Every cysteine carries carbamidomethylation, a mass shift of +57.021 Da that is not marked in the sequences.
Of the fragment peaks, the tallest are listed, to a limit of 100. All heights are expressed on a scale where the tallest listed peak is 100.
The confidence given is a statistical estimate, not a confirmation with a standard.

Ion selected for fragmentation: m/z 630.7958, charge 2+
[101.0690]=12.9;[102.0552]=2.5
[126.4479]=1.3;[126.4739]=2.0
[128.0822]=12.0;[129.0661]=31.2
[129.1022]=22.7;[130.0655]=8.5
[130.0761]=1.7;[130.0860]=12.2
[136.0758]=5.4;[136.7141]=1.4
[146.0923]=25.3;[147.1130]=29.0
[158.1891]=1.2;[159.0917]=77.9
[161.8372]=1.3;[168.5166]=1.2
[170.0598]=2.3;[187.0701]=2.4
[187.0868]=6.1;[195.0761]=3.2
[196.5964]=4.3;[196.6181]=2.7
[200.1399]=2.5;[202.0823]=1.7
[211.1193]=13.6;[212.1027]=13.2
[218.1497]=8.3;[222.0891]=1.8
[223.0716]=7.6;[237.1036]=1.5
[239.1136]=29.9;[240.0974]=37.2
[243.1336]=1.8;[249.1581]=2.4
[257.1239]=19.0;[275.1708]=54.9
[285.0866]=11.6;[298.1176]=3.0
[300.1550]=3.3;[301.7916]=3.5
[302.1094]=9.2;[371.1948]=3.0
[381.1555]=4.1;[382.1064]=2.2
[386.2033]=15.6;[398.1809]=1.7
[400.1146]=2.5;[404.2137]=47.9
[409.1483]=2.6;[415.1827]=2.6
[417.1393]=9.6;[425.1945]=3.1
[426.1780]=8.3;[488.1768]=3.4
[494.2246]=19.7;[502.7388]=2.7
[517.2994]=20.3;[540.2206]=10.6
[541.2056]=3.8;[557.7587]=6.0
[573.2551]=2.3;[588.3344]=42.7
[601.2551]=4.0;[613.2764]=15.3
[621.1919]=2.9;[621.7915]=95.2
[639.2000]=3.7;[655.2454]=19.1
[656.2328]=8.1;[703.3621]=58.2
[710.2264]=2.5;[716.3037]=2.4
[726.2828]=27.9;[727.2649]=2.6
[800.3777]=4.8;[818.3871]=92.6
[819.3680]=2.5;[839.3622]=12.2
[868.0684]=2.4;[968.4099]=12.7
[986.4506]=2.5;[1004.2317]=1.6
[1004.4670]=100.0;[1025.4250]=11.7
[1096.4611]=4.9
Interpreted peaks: y1 +K = 147.1130, y2 +A = 218.1497, y3 +G = 275.1708, y4 +E = 404.2137, y5 +I = 517.2994, y6 +A = 588.3344, y7 +D = 703.3621, y8 +D = 818.3871, y9 +W = 1004.4670, y9 2+ = 502.7388, b2 +QQ = 257.1239, y1-H2O = 129.1022, y1-NH3 = 130.0860, y2-H2O = 200.1399, y4-H2O = 386.2033, y8-H2O = 800.3777, y9-H2O = 986.4506, y9-NH3 2+ = 494.2246, y10-H2O 2+ = 557.7587, b2-H2O = 239.1136, b2-NH3 = 240.0974, b3-H2O = 425.1945, b3-NH3 = 426.1780, b4-H2O = 540.2206, b4-NH3 = 541.2056, b5-H2O = 655.2454, b5-NH3 = 656.2328, b6-H2O = 726.2828, b6-NH3 = 727.2649, b7-H2O = 839.3622, b8-H2O = 968.4099, b9-H2O = 1025.4250, b10-H2O = 1096.4611, a1 = 101.0690, precursor-H2O 2+ = 621.7915, internal-GA = 129.0661, internal-DA = 187.0701, internal-IE = 243.1336, internal-DAI = 300.1550, internal-AIEG = 371.1948, internal-DDAI = 415.1827, internal-WDD = 417.1393, internal-WDDA = 488.1768, immonium E = 102.0552, immonium W = 159.0917
Peptide: QQWDDAIEGAK
ID confidence: 99%
Runners-up: none
Chemical formula: C54H81N15O20 | Calculated mass: 1259.5782 Da | Precursor error: -0.9 ppm | Intensity explained: 83% | Source protein: Uncharacterized protein (SMACR_08610, A0A8S8ZIB3) | Residues: 17-27 | Observed mass: 1259.577 Da | Residues whose order the peaks leave open: none

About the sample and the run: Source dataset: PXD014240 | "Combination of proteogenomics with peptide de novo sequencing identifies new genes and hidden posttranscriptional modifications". The sample is from Sordaria macrospora. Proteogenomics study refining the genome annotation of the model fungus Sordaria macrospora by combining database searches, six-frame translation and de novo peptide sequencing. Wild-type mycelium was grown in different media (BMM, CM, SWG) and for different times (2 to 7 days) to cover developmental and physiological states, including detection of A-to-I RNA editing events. Recorded for this sample: strain: R19027 (wild type); genotype: wild type; genome: PRJNA391581; material: mycelium; time: 7 days; medium: BMM liquid medium; method: trypsin digestion, pH 8. Digestion enzyme: trypsin.